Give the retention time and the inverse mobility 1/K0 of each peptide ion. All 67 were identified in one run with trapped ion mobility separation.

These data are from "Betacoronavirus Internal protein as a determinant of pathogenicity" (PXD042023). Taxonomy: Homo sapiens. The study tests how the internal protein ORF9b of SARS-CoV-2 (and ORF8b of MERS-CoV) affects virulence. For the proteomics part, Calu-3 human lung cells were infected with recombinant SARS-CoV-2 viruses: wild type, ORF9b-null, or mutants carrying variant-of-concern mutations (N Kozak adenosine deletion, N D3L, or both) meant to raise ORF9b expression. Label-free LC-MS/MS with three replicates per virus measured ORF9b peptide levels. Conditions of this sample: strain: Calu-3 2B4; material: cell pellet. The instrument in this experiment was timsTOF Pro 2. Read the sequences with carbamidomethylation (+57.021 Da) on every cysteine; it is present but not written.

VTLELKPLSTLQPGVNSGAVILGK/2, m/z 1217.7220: 45.9 min, 1/K0 1.329
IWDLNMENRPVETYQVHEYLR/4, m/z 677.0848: 40.3 min, 1/K0 0.968
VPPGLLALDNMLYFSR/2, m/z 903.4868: 54.3 min, 1/K0 1.153
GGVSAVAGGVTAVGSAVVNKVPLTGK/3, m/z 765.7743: 42.7 min, 1/K0 1.061
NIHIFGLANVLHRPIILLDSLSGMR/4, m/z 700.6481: 51.7 min, 1/K0 0.946
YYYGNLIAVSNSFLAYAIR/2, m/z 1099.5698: 55.3 min, 1/K0 1.275
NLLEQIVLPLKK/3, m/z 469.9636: 44.5 min, 1/K0 0.785
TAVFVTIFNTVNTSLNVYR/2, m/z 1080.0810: 54.7 min, 1/K0 1.259
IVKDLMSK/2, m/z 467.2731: 14.9 min, 1/K0 0.816
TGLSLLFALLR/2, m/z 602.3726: 56.3 min, 1/K0 0.940
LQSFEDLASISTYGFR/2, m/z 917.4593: 48.7 min, 1/K0 1.145
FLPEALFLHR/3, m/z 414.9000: 42.1 min, 1/K0 0.760
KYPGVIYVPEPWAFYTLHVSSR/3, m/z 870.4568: 47.8 min, 1/K0 1.013
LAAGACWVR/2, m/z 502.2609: 25.6 min, 1/K0 0.815
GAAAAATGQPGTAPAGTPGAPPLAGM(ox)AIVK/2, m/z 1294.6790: 36.2 min, 1/K0 1.340
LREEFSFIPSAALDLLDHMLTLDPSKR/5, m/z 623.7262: 57.2 min, 1/K0 0.909
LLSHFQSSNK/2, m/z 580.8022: 12.3 min, 1/K0 0.883
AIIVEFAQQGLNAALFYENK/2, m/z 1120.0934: 52.6 min, 1/K0 1.275
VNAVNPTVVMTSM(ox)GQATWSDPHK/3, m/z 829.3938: 38.0 min, 1/K0 1.030
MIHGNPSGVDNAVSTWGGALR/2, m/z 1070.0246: 36.9 min, 1/K0 1.198
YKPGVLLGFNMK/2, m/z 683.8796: 37.0 min, 1/K0 1.008
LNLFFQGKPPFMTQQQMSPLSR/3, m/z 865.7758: 47.1 min, 1/K0 0.967
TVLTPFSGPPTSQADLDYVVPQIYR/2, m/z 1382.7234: 51.2 min, 1/K0 1.384
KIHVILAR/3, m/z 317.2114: 13.8 min, 1/K0 0.715
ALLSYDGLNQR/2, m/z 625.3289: 33.4 min, 1/K0 0.962
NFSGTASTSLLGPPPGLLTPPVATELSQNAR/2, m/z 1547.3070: 51.5 min, 1/K0 1.459
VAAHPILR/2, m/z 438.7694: 12.3 min, 1/K0 0.808
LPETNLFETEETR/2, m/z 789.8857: 37.0 min, 1/K0 1.053
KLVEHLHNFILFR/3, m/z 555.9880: 34.5 min, 1/K0 0.844
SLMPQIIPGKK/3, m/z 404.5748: 31.0 min, 1/K0 0.729
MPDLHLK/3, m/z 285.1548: 23.0 min, 1/K0 0.672
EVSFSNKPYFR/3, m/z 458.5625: 26.3 min, 1/K0 0.792
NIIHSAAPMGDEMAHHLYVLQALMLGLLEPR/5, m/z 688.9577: 55.9 min, 1/K0 0.951
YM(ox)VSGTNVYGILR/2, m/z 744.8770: 38.5 min, 1/K0 1.019
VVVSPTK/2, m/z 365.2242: 10.5 min, 1/K0 0.731
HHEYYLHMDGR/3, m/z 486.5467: 14.3 min, 1/K0 0.799
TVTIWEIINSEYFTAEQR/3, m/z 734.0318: 54.2 min, 1/K0 0.953
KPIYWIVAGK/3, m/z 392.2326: 32.6 min, 1/K0 0.714
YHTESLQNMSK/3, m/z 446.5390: 14.9 min, 1/K0 0.726
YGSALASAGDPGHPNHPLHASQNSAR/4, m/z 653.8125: 16.2 min, 1/K0 0.929
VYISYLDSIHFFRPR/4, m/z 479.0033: 43.4 min, 1/K0 0.797
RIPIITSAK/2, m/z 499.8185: 20.0 min, 1/K0 0.865
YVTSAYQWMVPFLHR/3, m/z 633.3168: 48.2 min, 1/K0 0.890
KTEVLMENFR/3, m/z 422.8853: 25.2 min, 1/K0 0.742
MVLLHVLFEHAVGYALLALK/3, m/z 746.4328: 56.5 min, 1/K0 0.971
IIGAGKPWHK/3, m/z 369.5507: 12.5 min, 1/K0 0.713
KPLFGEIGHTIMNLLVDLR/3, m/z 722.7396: 54.5 min, 1/K0 0.924
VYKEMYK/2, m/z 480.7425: 9.8 min, 1/K0 0.817
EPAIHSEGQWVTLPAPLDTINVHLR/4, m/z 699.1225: 46.6 min, 1/K0 0.994
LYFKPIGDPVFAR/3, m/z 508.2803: 40.4 min, 1/K0 0.820
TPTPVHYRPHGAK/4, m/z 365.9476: 9.0 min, 1/K0 0.703
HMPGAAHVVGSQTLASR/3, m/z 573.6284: 18.5 min, 1/K0 0.876
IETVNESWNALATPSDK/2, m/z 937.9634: 38.1 min, 1/K0 1.138
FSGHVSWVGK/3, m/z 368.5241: 21.3 min, 1/K0 0.772
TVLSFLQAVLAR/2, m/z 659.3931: 55.3 min, 1/K0 0.975
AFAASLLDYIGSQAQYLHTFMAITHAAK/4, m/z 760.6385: 55.2 min, 1/K0 0.985
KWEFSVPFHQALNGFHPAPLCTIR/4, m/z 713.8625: 44.6 min, 1/K0 0.974
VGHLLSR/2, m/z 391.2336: 10.2 min, 1/K0 0.756
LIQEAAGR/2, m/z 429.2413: 12.5 min, 1/K0 0.786
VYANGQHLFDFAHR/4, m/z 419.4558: 30.5 min, 1/K0 0.772
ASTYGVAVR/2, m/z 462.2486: 17.4 min, 1/K0 0.810
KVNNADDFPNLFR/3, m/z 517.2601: 36.0 min, 1/K0 0.819
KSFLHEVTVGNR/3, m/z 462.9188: 18.9 min, 1/K0 0.820
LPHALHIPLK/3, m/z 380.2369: 26.1 min, 1/K0 0.747
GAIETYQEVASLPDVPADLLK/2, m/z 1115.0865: 50.7 min, 1/K0 1.273
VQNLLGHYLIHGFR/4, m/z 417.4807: 38.2 min, 1/K0 0.792
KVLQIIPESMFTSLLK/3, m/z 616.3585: 50.8 min, 1/K0 0.892